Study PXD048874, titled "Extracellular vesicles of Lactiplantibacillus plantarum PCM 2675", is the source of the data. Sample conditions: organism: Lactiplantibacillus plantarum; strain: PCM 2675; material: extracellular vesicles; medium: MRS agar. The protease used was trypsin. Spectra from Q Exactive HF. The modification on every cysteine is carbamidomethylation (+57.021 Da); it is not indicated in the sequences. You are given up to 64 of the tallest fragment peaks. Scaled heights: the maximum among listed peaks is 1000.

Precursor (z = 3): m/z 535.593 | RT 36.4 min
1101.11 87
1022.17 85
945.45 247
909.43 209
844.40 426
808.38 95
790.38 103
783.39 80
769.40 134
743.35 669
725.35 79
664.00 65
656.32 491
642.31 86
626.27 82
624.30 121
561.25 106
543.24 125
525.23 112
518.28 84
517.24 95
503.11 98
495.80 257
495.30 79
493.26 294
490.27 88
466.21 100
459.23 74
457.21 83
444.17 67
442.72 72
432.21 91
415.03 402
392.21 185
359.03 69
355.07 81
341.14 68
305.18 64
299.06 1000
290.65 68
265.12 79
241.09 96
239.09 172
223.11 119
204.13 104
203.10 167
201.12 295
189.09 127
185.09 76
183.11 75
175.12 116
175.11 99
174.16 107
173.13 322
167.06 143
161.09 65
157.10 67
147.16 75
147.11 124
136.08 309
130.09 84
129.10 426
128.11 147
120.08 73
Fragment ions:
  129.10 y1-H2O
  130.09 y1-NH3
  136.08 Imm-Y
  147.11 y1
  173.13 a2
  183.11 b2-H2O
  201.12 b2
  204.13 y2
  305.18 y3
  392.21 y4
  493.26 y5
  543.24 b6-H2O
  561.25 b6
  642.31 b7-H2O
  656.32 y6
  725.35 y7-H2O
  743.35 y7
  844.40 y8
  945.45 y9
Plausible peptides:
* VTTSDGVTTSYTSTGK (prob. 99%)
Theoretical neutral mass: 1603.7577 Da | Share of listed intensity explained: 44% | Bonds covered: 11 of 15 | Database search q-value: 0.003 | Neutral mass: 1603.757 Da